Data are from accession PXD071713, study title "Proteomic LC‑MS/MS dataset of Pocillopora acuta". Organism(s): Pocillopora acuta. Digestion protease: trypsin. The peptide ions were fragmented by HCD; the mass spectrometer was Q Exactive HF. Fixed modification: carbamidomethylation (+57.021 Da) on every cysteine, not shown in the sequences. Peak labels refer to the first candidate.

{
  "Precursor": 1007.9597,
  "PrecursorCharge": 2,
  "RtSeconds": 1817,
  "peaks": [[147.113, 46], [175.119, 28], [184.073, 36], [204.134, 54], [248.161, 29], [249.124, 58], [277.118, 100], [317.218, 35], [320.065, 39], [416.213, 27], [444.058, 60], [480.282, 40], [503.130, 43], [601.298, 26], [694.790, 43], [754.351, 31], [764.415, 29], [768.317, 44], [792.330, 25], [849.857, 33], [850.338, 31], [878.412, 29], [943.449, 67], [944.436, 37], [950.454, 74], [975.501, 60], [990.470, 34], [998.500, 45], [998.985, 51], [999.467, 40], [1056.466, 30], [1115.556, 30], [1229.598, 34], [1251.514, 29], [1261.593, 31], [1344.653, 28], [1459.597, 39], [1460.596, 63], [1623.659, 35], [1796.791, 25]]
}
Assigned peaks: 147.11: y(1), 204.13: y(2), 317.22: y(3), 480.28: y(4), 694.79: b(12)²⁺, 764.42: y(6), 768.32: b(13)²⁺, 849.86: b(14)²⁺, 950.45: y(16)²⁺, 1115.56: y(9), 1251.51: b(11)
Putative IDs:
* DPNSEELDHDVHFYIGK: confident, 99%
Modifications: none | Theoretical neutral mass: 2013.9068 Da | Share of listed intensity explained: 28% | Bond coverage: 8 of 16 | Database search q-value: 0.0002